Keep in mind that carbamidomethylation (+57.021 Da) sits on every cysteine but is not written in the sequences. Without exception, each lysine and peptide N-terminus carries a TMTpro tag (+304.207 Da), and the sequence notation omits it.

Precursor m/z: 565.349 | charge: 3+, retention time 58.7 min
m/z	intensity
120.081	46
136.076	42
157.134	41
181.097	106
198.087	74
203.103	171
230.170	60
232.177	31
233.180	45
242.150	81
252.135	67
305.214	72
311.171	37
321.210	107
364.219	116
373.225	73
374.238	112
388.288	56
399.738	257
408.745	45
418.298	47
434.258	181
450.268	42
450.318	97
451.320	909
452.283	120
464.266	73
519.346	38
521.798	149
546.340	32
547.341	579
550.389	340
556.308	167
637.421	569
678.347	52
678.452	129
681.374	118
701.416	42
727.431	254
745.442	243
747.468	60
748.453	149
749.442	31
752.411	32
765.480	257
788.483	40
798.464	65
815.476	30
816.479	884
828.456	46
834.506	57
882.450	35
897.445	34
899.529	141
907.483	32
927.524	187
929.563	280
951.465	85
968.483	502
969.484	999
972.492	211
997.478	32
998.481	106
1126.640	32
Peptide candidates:
- EIPTAIQSVK	99%
Modifications: only the fixed ones | Chemical formula: C64[13C]14H134N14[15N]4O22 | Monoisotopic mass: 1693.0271 Da | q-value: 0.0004 | Protein: ATP synthase F(0) complex subunit g, mitochondrial (Atp5mg, Q9CPQ8) | Organism: Mus musculus | Measured neutral mass: 1693.025 Da
Fragment matches: 242.150: internal IQ | 305.214: whole tag | 374.238: y4-H2O²⁺ | 434.258: b1 | 451.320: y1 | 519.346: a2 | 547.341: b2 | 550.389: y2 | 637.421: y3 | 727.431: b4-H2O | 745.442: b4 | 747.468: y4-H2O | 748.453: y4-NH3 | 765.480: y4 | 788.483: a5 | 798.464: b5-H2O | 816.479: b5 | 929.563: b6 | 1126.640: b8-H2O

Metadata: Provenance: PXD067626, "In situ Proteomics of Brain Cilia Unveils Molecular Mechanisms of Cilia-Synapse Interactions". The sample material stems from Mus musculus. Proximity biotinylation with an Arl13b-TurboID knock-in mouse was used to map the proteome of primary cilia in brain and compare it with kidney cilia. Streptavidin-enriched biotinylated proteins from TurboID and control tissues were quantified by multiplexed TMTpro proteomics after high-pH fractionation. Sample conditions: extract: streptavidin-enriched biotinylated proteins; fraction: fraction 7. The enzyme used for digestion was trypsin. Peptides were fragmented with HCD.